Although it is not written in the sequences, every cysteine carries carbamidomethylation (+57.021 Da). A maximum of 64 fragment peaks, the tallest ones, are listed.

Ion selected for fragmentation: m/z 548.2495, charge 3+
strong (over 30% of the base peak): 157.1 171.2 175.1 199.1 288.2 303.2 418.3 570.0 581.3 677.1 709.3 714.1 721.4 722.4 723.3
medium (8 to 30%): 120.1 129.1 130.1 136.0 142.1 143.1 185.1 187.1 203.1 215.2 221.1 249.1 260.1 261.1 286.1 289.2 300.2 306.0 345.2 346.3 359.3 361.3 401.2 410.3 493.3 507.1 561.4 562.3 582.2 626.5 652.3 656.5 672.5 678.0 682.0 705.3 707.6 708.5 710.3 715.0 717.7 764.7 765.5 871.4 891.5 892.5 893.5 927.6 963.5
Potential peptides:
#1 VVTFEDDQGAYDQR - near certain, 99%
Mods: none | Elemental formula: C70H103N19O27 | Mass error: -0.2 ppm | Bond coverage: 8 of 13 | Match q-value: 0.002 | Measured neutral mass: 1641.727 Da
Peak labels: 120.1 (immonium F) | 136.0 (immonium Y) | 157.1 (y1-H2O) | 171.2 (a2) | 175.1 (y1) | 199.1 (b2) | 300.2 (b3) | 303.2 (y2) | 401.2 (y3-NH3) | 418.3 (y3) | 581.3 (y4) | 582.2 (y4 isotope) | 652.3 (y5) | 672.5 (y11++) | 709.3 (y6) | 710.3 (y6 isotope)

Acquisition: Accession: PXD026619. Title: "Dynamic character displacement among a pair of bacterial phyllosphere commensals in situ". The study covers Rhizobium sp. Leaf68 and Sphingomonas sp. Leaf257. Cleaved with trypsin. The mass spectrometer used was Orbitrap Fusion, with HCD as the fragmentation method. Expect fragment mass errors of up to 0.5 m/z.